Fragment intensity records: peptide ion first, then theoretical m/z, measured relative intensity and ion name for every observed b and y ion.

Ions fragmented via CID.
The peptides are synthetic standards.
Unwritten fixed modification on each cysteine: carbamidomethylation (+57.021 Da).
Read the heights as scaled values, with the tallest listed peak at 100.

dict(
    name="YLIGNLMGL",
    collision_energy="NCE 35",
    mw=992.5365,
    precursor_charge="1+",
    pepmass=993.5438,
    msms=[(320.164,3,"y3+"),(390.239,12,"b3+"),(433.248,1,"y4+"),(447.260,4,"b4+"),(547.291,3,"y5+"),(561.303,34,"b5+"),(604.312,29,"y6+"),(674.387,62,"b6+"),(717.396,78,"y7+"),(805.428,100,"b7+"),(830.480,3,"y8+"),(862.449,85,"b8+")]
)

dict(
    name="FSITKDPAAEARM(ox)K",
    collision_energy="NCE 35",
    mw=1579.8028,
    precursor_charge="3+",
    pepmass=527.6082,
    msms=[(235.108,7,"b2+"),(261.147,4,"y4++"),(294.148,1,"y2+"),(325.668,1,"y5++"),(348.192,1,"b3+"),(361.187,5,"y6++"),(395.211,1,"b7++"),(396.705,1,"y7++"),(430.729,4,"b8++"),(445.232,100,"y8++"),(466.248,2,"b9++"),(502.745,11,"y9++"),(521.286,14,"y4+"),(530.769,1,"b10++"),(566.288,1,"b11++"),(566.793,15,"y10++"),(577.334,3,"b5+"),(617.316,56,"y11++"),(644.338,2,"b12++"),(650.329,6,"y5+"),(673.858,61,"y12++"),(692.361,33,"b6+"),(717.375,11,"y13++"),(717.856,16,"b13++"),(721.366,8,"y6+"),(789.414,1,"b7+"),(792.403,1,"y7+"),(860.451,3,"b8+"),(889.456,8,"y8+"),(931.488,1,"b9+"),(1004.483,2,"y9+"),(1060.531,1,"b10+"),(1131.568,1,"b11+")]
)

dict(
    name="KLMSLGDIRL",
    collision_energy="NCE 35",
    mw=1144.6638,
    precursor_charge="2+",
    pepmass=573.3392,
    msms=[(242.186,2,"b2+"),(287.171,1,"y5++"),(287.175,1,"b5++"),(288.203,9,"y2+"),(373.199,4,"b7++"),(373.227,4,"b3+"),(387.229,1,"y7++"),(401.287,100,"y3+"),(452.750,1,"y8++"),(460.259,2,"b4+"),(507.792,13,"b9++"),(509.292,1,"y9++"),(516.314,2,"y4+"),(630.364,1,"b6+"),(686.420,6,"y6+"),(745.391,65,"b7+"),(773.452,16,"y7+"),(858.475,1,"b8+"),(904.492,26,"y8+"),(1014.576,1,"b9+"),(1017.576,16,"y9+")]
)

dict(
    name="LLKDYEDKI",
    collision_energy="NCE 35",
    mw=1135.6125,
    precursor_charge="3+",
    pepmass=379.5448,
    msms=[(130.602,1,"y2++"),(132.102,2,"y1+"),(178.139,1,"b3++"),(188.116,1,"y3++"),(227.175,7,"b2+"),(235.652,1,"b4++"),(252.637,1,"y4++"),(260.197,2,"y2+"),(317.184,1,"b5++"),(334.169,2,"y5++"),(355.270,1,"b3+"),(375.224,1,"y3+"),(381.705,1,"b6++"),(439.219,1,"b7++"),(455.729,52,"y7++"),(470.297,2,"b4+"),(503.266,10,"b8++"),(504.266,4,"y4+"),(512.271,100,"y8++"),(633.361,1,"b5+"),(667.330,1,"y5+"),(762.403,1,"b6+"),(782.357,3,"y6+"),(877.430,1,"b7+"),(910.452,1,"y7+")]
)

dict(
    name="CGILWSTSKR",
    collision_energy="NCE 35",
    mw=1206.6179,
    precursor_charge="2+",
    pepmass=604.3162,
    msms=[(175.119,5,"y1+"),(218.059,10,"b2+"),(303.214,16,"y2+"),(331.143,85,"b3+"),(382.706,3,"y6++"),(390.246,5,"y3+"),(439.248,8,"y7++"),(444.228,14,"b4+"),(491.294,15,"y4+"),(495.790,12,"y8++"),(517.260,6,"b9++"),(524.301,7,"y9++"),(578.326,79,"y5+"),(630.307,9,"b5+"),(717.339,5,"b6+"),(764.405,100,"y6+"),(818.387,2,"b7+"),(877.489,80,"y7+"),(905.419,2,"b8+"),(990.573,7,"y8+"),(1033.514,4,"b9+"),(1047.595,1,"y9+")]
)

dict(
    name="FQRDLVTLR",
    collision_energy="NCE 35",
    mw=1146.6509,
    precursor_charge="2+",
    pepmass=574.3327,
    msms=[(175.119,20,"y1+"),(274.135,1,"b4++"),(276.134,12,"b2+"),(288.203,8,"y2+"),(301.205,1,"y5++"),(330.677,1,"b5++"),(380.211,1,"b6++"),(389.251,20,"y3+"),(430.735,3,"b7++"),(432.235,13,"b3+"),(436.769,13,"y7++"),(487.277,5,"b8++"),(488.319,18,"y4+"),(500.799,9,"y8++"),(547.262,100,"b4+"),(601.403,100,"y5+"),(660.346,8,"b5+"),(716.430,50,"y6+"),(759.415,40,"b6+"),(860.462,25,"b7+"),(872.531,2,"y7+"),(973.547,59,"b8+"),(1000.590,1,"y8+")]
)

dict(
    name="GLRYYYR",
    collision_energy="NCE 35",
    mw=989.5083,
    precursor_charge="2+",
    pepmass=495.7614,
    msms=[(171.113,7,"b2+"),(175.119,30,"y1+"),(327.174,26,"b5++"),(327.214,26,"b3+"),(338.182,15,"y2+"),(408.706,1,"b6++"),(410.709,11,"y5++"),(467.251,4,"y6++"),(490.277,2,"b4+"),(501.246,23,"y3+"),(653.341,41,"b5+"),(664.309,100,"y4+"),(816.404,72,"b6+"),(820.410,1,"y5+"),(933.494,1,"y6+")]
)

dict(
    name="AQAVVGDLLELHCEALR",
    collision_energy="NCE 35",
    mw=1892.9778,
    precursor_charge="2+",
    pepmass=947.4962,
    msms=[(271.140,5,"b3+"),(288.203,3,"y2+"),(359.240,10,"y3+"),(370.208,12,"b4+"),(469.277,7,"b5+"),(488.283,5,"y4+"),(514.253,2,"y8++"),(526.298,4,"b6+"),(627.337,12,"y10++"),(641.325,10,"b7+"),(648.313,45,"y5+"),(703.858,4,"b13++"),(713.361,15,"y12++"),(754.409,13,"b8+"),(762.896,33,"y13++"),(768.380,6,"b14++"),(785.372,100,"y6+"),(803.898,6,"b15++"),(812.430,37,"y14++"),(847.948,43,"y15++"),(867.493,14,"b9+"),(898.456,68,"y7+"),(911.978,11,"y16++"),(996.536,16,"b10+"),(1027.499,79,"y8+"),(1109.620,16,"b11+"),(1140.583,65,"y9+"),(1246.679,30,"b12+"),(1253.667,53,"y10+"),(1368.694,20,"y11+"),(1406.710,8,"b13+"),(1425.715,99,"y12+"),(1524.784,53,"y13+"),(1535.752,12,"b14+"),(1606.789,4,"b15+"),(1623.852,8,"y14+"),(1694.889,6,"y15+"),(1719.873,9,"b16+")]
)

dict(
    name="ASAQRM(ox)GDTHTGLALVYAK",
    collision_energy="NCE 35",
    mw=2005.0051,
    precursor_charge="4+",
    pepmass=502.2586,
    msms=[(147.113,1,"y1+"),(159.076,13,"b2+"),(191.110,1,"y3++"),(218.150,3,"y2+"),(230.114,2,"b3+"),(240.644,6,"y4++"),(297.186,10,"y5++"),(331.158,3,"b6++"),(332.705,4,"y6++"),(358.172,3,"b4+"),(358.210,3,"y10+++"),(359.669,1,"b7++"),(381.213,36,"y3+"),(389.247,4,"y7++"),(391.509,5,"b11+++"),(391.892,5,"y11+++"),(410.516,9,"b12+++"),(417.182,12,"b8++"),(430.235,3,"y12+++"),(448.210,8,"b13+++"),(449.242,4,"y13+++"),(468.282,9,"y9++"),(471.889,14,"b14+++"),(480.282,48,"y4+"),(509.584,2,"b15+++"),(514.273,1,"b5+"),(536.235,9,"b10++"),(542.607,4,"b16+++"),(550.287,25,"y15+++"),(587.335,35,"y11++"),(592.974,78,"y16+++"),(593.366,78,"y5+"),(615.270,5,"b12++"),(644.848,10,"y12++"),(645.663,100,"y18+++"),(661.309,1,"b6+"),(664.403,15,"y6+"),(671.812,26,"b13++"),(673.359,14,"y13++"),(707.331,59,"b14++"),(718.330,1,"b7+"),(746.877,3,"y14++"),(763.873,24,"b15++"),(777.487,3,"y7+"),(813.407,6,"b16++"),(824.927,1,"y15++"),(833.357,2,"b8+"),(834.508,4,"y8+"),(934.405,1,"b9+"),(935.556,2,"y9+")]
)

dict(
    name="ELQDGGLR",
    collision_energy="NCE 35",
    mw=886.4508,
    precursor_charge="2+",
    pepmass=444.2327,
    msms=[(175.119,22,"y1+"),(243.134,7,"b2+"),(259.140,1,"y5++"),(288.203,22,"y2+"),(323.169,41,"y6++"),(345.224,23,"y3+"),(371.193,4,"b3+"),(379.711,1,"y7++"),(402.246,49,"y4+"),(486.219,2,"b4+"),(517.273,100,"y5+"),(543.241,1,"b5+"),(600.262,1,"b6+"),(645.331,24,"y6+"),(713.346,1,"b7+"),(758.416,1,"y7+")]
)

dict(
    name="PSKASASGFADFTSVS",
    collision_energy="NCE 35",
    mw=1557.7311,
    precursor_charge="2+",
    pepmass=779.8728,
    msms=[(292.150,8,"y3+"),(313.187,26,"b3+"),(384.224,17,"b4+"),(393.198,7,"y4+"),(417.211,19,"b9++"),(452.730,2,"b10++"),(471.256,17,"b5+"),(510.243,17,"b11++"),(540.266,23,"y5+"),(542.293,43,"b6+"),(583.777,11,"b12++"),(629.325,45,"b7+"),(634.301,26,"b13++"),(655.293,17,"y6+"),(677.817,40,"b14++"),(686.347,28,"b8+"),(726.330,30,"y7+"),(727.352,95,"b15++"),(731.346,4,"y15++"),(833.415,65,"b9+"),(873.399,5,"y8+"),(904.452,64,"b10+"),(930.420,11,"y9+"),(1017.452,21,"y10+"),(1019.479,100,"b11+"),(1088.490,11,"y11+"),(1166.548,45,"b12+"),(1175.521,5,"y12+"),(1246.559,6,"y13+"),(1267.595,35,"b13+"),(1354.627,11,"b14+"),(1374.654,3,"y14+"),(1453.696,1,"b15+"),(1461.686,2,"y15+")]
)